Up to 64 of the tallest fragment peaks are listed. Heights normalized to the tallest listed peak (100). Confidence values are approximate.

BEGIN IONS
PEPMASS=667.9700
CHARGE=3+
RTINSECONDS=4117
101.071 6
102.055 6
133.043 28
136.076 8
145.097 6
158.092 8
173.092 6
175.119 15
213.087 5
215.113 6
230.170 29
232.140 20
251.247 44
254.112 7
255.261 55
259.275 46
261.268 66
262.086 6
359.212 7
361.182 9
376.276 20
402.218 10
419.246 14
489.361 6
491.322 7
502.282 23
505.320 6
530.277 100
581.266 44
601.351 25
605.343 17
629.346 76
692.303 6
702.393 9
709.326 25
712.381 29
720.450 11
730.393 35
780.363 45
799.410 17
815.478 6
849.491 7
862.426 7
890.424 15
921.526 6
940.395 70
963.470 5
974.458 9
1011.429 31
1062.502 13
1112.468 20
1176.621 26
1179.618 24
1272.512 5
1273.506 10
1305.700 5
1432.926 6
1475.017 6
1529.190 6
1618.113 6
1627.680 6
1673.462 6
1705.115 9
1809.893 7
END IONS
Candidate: [TMT6plex]-DGQVTC[Carbamidomethyl]TAC[Carbamidomethyl]AQGYEGR - confident, 99%
Theoretical neutral mass: 2000.8883 Da
Explained intensity: 62%
Cleavages seen: 13 of 15
Precursor neutral mass: 2000.888 Da
Peak assignments:
* 530.28 = b3
* 629.35 = b4
* 940.40 = y8
* 780.36 = y7
* 581.27 = y5
* 730.39 = b5
* 1011.43 = y9
* 230.17 = tag ion
* 712.38 = b5-H2O
* 133.04 = immonium C(cam)
* 709.33 = y6
* 601.35 = a4
* 502.28 = a3
* 1112.47 = y10
* 232.14 = y2
* 890.42 = b6
* 175.12 = y1
* 1062.50 = b8
* 402.22 = b2
* 702.39 = a5
* 361.18 = y3
* 136.08 = immonium Y
* 158.09 = y1-NH3
* 862.43 = a6
* 254.11 = y4-NH3²⁺
* 102.06 = immonium E
* 173.09 = int TA
* 262.09 = int TC[Carbamidomethyl]
* 145.10 = int TA-CO
* 101.07 = immonium Q
* 692.30 = y6-NH3
* 215.11 = y2-NH3
* 1272.51 = y11

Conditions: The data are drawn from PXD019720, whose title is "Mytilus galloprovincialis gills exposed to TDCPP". The biological source of the sample is Mytilus galloprovincialis. Recorded for this sample: run type: fraction series; material: gills; mixed conditions: control, solvent control (acetone) and TDCPP 10 µg/L at 7 and 28 days; extract: high pH reversed-phase peptide fraction; fraction: fraction 1. Cleavage enzyme: trypsin. These spectra were measured on LTQ Orbitrap Elite.